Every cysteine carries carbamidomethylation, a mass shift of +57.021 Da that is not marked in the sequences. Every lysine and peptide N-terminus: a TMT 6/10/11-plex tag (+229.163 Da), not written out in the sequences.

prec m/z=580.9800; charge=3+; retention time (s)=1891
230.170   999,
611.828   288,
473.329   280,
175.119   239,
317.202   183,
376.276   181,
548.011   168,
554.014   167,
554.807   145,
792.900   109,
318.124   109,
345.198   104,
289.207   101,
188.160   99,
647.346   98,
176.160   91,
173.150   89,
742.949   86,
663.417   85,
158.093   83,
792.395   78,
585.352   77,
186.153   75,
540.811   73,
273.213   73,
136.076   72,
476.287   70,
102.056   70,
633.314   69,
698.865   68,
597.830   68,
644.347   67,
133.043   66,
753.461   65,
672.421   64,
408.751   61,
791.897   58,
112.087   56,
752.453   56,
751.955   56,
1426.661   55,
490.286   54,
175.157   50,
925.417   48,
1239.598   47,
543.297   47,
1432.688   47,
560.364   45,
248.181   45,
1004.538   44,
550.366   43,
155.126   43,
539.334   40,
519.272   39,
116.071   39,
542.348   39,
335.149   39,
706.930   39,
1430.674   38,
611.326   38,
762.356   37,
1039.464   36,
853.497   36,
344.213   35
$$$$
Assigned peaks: y(1) at 175.119, y(2) at 335.149, y(4) at 519.272, y(5) at 633.314, y(6) at 762.356, y(7) at 925.417, y(8) at 1039.464, y(9)++ at 698.865, b(1) at 345.198, b(3)++ at 408.751, b(4)++ at 490.286, b(5)++ at 554.807, b(6)++ at 611.828, b(7)++ at 647.346, y(1)-NH3 at 158.093, y(2)-NH3 at 318.124, a(1) at 317.202, imm(E) at 102.056, imm(R-NH3) at 112.087, imm(C(cam)) at 133.043, imm(Y) at 136.076, cleaved tag at 230.170
Peptide: DKNYENALCR (near certain)
Formula: C68[13C]8H123N19[15N]2O23S
Calculated mass: 1739.9030 Da
Precursor error: +8.7 ppm
Explained intensity: 49%
Bond coverage: 9 of 9
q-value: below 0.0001
Source protein: Cytochrome c oxidase assembly protein COX19 (Cox19, Q8K0C8)
Residues: 43-52
Organism: Mus musculus
Neutral mass: 1739.918 Da
Order taken from the database: none

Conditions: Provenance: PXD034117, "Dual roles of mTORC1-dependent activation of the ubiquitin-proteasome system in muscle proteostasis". The sample analysed here came from Mus musculus. Gastrocnemius or tibialis anterior lysed in SDC, trypsin digested, TMT 10-plex labeled, high-pH fractionated into 12 fractions; nanoLC (EASY-nLC 1000, C18, 90 min gradient) on Q Exactive HF, HCD. Conditions of this sample: material: skeletal muscle. Enzyme: trypsin. The instrument used was Q Exactive HF.